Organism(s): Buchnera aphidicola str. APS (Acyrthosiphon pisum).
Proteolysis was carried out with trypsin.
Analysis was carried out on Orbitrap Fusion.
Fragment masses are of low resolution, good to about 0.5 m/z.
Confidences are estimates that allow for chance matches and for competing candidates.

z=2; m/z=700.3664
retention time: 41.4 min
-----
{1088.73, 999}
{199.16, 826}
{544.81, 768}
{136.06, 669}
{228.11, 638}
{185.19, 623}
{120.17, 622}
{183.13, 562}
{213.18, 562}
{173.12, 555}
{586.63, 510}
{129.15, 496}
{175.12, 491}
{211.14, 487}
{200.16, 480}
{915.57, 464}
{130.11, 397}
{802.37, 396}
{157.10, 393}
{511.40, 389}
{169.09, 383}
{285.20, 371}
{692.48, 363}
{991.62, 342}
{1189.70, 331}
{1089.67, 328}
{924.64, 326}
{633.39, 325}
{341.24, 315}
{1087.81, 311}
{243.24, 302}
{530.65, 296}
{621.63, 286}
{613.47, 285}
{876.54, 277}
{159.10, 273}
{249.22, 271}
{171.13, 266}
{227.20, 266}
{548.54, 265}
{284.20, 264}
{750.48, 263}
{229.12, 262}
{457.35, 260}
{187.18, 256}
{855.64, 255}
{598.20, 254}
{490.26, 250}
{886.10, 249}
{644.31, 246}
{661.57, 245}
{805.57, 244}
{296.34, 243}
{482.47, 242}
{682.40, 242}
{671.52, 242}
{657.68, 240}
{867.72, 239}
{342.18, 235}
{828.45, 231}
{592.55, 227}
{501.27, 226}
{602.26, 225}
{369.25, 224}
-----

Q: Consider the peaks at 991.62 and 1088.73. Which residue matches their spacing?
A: The interval measures 97.11 and matches proline (P), residue mass 97.05.

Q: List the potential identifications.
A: IPTPDALVESAMR, 0.99

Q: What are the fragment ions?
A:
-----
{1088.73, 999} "y10"
{199.16, 826} "?"
{544.81, 768} "y10++"
{136.06, 669} "?"
{228.11, 638} "?"
{185.19, 623} "?"
{120.17, 622} "?"
{183.13, 562} "a2"
{213.18, 562} "?"
{173.12, 555} "?"
{586.63, 510} "?"
{129.15, 496} "?"
{175.12, 491} "y1"
{211.14, 487} "b2"
{200.16, 480} "?"
{915.57, 464} "?"
{130.11, 397} "?"
{802.37, 396} "?"
{157.10, 393} "?"
{511.40, 389} "?"
{169.09, 383} "?"
{285.20, 371} "?"
{692.48, 363} "y6"
{991.62, 342} "y9"
{1189.70, 331} "y11"
{1089.67, 328} "y10 iso1"
{924.64, 326} "?"
{633.39, 325} "?"
{341.24, 315} "?"
{1087.81, 311} "?"
{243.24, 302} "?"
{530.65, 296} "?"
{621.63, 286} "?"
{613.47, 285} "?"
{876.54, 277} "y8"
{159.10, 273} "?"
{249.22, 271} "?"
{171.13, 266} "?"
{227.20, 266} "?"
{548.54, 265} "?"
{284.20, 264} "a3"
{750.48, 263} "?"
{229.12, 262} "?"
{457.35, 260} "?"
{187.18, 256} "?"
{855.64, 255} "?"
{598.20, 254} "?"
{490.26, 250} "?"
{886.10, 249} "?"
{644.31, 246} "y12++"
{661.57, 245} "?"
{805.57, 244} "y7"
{296.34, 243} "?"
{482.47, 242} "?"
{682.40, 242} "?"
{671.52, 242} "?"
{657.68, 240} "?"
{867.72, 239} "?"
{342.18, 235} "?"
{828.45, 231} "?"
{592.55, 227} "?"
{501.27, 226} "?"
{602.26, 225} "?"
{369.25, 224} "?"
-----